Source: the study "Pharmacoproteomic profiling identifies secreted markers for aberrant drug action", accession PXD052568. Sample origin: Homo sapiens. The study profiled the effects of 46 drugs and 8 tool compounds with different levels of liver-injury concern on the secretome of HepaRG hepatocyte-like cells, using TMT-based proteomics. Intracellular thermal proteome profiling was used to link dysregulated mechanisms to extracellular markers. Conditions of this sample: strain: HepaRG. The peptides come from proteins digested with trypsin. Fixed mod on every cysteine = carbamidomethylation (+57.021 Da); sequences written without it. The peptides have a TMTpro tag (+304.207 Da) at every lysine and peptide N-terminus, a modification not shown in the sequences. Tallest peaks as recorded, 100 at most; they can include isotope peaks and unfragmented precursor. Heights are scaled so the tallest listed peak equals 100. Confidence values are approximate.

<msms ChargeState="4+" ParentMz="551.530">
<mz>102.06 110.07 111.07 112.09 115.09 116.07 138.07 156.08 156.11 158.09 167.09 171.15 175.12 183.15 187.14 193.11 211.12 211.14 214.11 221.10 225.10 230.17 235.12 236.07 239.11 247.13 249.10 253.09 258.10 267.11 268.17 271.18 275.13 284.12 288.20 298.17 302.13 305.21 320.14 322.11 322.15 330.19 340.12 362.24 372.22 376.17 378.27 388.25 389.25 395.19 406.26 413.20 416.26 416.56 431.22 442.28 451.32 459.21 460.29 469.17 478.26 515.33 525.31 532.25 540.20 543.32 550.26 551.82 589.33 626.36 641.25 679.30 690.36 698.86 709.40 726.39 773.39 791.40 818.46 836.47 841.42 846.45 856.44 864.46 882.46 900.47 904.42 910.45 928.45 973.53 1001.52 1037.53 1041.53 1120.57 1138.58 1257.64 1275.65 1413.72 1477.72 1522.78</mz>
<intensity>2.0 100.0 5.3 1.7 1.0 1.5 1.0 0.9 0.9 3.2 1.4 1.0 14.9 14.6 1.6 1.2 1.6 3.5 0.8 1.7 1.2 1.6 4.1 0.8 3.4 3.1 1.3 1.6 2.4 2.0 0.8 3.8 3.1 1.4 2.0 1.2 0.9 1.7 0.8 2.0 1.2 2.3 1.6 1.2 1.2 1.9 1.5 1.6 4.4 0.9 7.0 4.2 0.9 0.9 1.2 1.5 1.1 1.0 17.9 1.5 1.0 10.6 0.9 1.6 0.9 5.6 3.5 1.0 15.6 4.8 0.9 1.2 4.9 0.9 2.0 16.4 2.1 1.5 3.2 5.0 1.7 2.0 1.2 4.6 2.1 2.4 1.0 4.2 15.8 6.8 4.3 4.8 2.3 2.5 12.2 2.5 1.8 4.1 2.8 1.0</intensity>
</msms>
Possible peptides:
  THM[Oxidation]THHPISDHEATLR 99%
PTMs: oxidation on M3
Formula: C87[13C]7H148N28[15N]2O29S
Monoisotopic mass: 2202.0925 Da
Bond coverage: 14 of 15
Fragment matches: 175.12 -> y1, 288.20 -> y2, 389.25 -> y3, 460.29 -> y4, 589.33 -> y5, 726.39 -> y6, 841.42 -> y7, 1041.53 -> y9, 1138.58 -> y10, 406.26 -> b1, 543.32 -> b2, 690.36 -> b3, 791.40 -> b4, 1275.65 -> b8, 1477.72 -> b10, 158.09 -> y1-NH3, 271.18 -> y2-NH3, 372.22 -> y3-NH3, 442.28 -> y4-H2O, 1120.57 -> y10-H2O, 525.31 -> b2-H2O, 626.36 -> b3-CH4SO, 773.39 -> b4-H2O, 864.46 -> b5-CH4SO, 910.45 -> b5-H2O, 1001.52 -> b6-CH4SO, 1257.64 -> b8-H2O, 1413.72 -> b10-CH4SO, 378.27 -> a1, 515.33 -> a2, 183.15 -> internal-PI-CO, 211.12 -> internal-TH-CO, 211.14 -> internal-PI, 221.10 -> internal-TH-H2O, 225.10 -> internal-DH-CO, 235.12 -> internal-HP, 239.11 -> internal-TH, 247.13 -> internal-HH-CO, 249.10 -> internal-HE-H2O, 253.09 -> internal-DH, 267.11 -> internal-HE, 275.13 -> internal-HH, 284.12 -> internal-EAT-H2O, 298.17 -> internal-PIS, 302.13 -> internal-EAT, 322.11 -> internal-SDH-H2O, 340.12 -> internal-SDH, 376.17 -> internal-THH, 413.20 -> internal-PISD, 469.17 -> internal-SDHE, 550.26 -> internal-PISDH, 679.30 -> internal-PISDHE, 102.06 -> imm. E, 110.07 -> imm. H, 112.09 -> imm. R-NH3, 305.21 -> intact tag, 111.07 -> imm. H 13C